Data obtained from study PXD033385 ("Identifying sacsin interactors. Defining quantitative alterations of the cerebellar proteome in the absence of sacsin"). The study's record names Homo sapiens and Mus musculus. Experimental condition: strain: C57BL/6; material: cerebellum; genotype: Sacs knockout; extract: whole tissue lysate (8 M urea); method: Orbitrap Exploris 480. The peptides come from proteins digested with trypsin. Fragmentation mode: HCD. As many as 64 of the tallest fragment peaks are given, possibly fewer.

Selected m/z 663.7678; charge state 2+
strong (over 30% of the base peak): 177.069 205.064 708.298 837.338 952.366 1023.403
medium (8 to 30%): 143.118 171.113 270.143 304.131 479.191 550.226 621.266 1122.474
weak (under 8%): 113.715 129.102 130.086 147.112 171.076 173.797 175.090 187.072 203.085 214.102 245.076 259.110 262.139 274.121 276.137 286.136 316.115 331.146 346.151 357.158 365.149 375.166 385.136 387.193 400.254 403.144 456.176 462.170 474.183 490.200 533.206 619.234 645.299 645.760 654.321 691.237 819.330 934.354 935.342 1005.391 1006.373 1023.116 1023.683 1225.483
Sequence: TCVADESAANCDK, confident, 99%
Modified residues: none
Matched intensity: 88%
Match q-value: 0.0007
Taxon: Mus musculus
Residues whose order the peaks leave open: none
Labelled peaks: y10+ = 1023.403, y9+ = 952.366, b2+ = 205.064, y7+ = 708.298, y8+ = 837.338, a2+ = 177.069, b3+ = 304.131, y11+ = 1122.474, y5+ = 550.226, y4+ = 479.191, y6+ = 621.266, internal VA = 171.113, internal VA-CO = 143.118, y10-H2O+ = 1005.391, y8-H2O+ = 819.330, y2+ = 262.139, a3+ = 276.137, internal CV-CO = 175.090, y1-H2O+ = 129.102, y12+ = 1225.483, y3+ = 365.149, y1-NH3+ = 130.086, y1+ = 147.112, y9-H2O+ = 934.354, internal CV = 203.085, internal ADES = 403.144, y10-NH3+ = 1006.373, y9-NH3+ = 935.342, internal AD = 187.072, b4+ = 375.166, b4-H2O+ = 357.158, internal DE = 245.076, y4-NH3+ = 462.170, internal ADE = 316.115, b5+ = 490.200, y5-NH3+ = 533.206, internal CVA = 274.121, b6+ = 619.234